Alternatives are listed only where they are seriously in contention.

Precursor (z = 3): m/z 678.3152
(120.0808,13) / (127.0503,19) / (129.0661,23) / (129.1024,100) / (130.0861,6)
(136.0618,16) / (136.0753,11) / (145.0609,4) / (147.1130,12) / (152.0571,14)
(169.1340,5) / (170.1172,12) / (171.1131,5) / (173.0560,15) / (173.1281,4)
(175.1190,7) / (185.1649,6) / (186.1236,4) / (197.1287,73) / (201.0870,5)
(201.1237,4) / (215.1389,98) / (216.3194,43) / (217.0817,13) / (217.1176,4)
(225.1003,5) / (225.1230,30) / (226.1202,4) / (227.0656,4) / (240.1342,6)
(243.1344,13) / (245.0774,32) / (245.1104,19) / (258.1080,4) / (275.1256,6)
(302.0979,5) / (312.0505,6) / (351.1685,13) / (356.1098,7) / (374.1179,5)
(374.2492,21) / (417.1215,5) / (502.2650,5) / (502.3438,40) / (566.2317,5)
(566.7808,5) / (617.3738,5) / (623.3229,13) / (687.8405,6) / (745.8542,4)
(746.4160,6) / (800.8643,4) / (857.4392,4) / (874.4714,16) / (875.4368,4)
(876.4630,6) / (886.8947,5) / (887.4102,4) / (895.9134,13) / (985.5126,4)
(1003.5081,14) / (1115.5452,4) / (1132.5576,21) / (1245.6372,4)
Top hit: EIGDEDELEEQEDKRAK
Match probability: 99%
Chemical formula: C82H133N23O37
Calculated monoisotopic mass: 2031.9233 Da
Error: +0.2 ppm
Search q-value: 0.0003
Residues whose order the peaks leave open: E1-I2, G3-D6, R15-A16
Fragment annotation:
ion	m/z
y1-H2O	129.1024
y1-NH3	130.0861
y1	147.1130
y2-NH3	201.1237
a2	215.1389
b2-H2O	225.1230
b2	243.1344
internal-GDE	302.0979
internal-EDE-H2O	356.1098
internal-EDE	374.1179
y3	374.2492
internal-GDED	417.1215
y8(2+)	502.2650
y4	502.3438
y9(2+)	566.7808
y5	617.3738
y10(2+)	623.3229
y11(2+)	687.8405
y6	746.4160
y13-H2O(2+)	800.8643
y7-NH3	857.4392
y7	874.4714
y15-H2O(2+)	886.8947
y15(2+)	895.9134
y8-H2O	985.5126
y8	1003.5081
y9-NH3	1115.5452
y9	1132.5576
y10	1245.6372

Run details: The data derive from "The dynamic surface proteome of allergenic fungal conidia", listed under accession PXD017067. Live conidia washed in ammonium bicarbonate, shaved with trypsin for 5 min, filtered and dried; secreted proteins purified by C4 SPE and digested. Nano-RSLC C18 reversed-phase, Q Exactive Plus/HF, positive mode, Top10 DDA with HCD. Conditions of this sample: organism: Alternaria alternata; material: resting conidia. Digestion protease: trypsin.